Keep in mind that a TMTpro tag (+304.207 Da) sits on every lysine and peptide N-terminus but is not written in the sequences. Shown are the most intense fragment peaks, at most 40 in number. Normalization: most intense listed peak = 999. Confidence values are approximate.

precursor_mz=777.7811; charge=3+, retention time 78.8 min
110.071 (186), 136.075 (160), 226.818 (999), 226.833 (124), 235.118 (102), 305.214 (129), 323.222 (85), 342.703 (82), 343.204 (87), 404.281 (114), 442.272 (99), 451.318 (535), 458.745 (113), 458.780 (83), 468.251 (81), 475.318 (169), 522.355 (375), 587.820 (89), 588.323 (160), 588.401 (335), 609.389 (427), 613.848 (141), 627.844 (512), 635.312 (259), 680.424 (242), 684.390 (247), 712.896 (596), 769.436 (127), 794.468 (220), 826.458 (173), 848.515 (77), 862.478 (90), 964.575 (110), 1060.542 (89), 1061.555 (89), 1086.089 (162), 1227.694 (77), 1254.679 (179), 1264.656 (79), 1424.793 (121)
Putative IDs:
* RIVYAMSELGLNASAK | 0.95
Molecular formula: C91[13C]14H177N23[15N]4O29S
Monoisotopic mass: 2330.3277 Da
Precursor error: -2.7 ppm
Share of listed intensity explained: 51%
Bond coverage: 8 of 15
Fragment annotation: 136.075 -> imm Y, 305.214 -> intact tag, 451.318 -> y1, 522.355 -> y2, 609.389 -> y3, 627.844 -> b8++, 680.424 -> y4, 684.390 -> b9++, 712.896 -> b10++, 769.436 -> b11++, 794.468 -> y5, 826.458 -> b12++, 964.575 -> y7, 1254.679 -> b8, 1424.793 -> b10

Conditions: The proteins underwent trypsin digestion. The mass spectrometer used for acquisition was Orbitrap Fusion Lumos.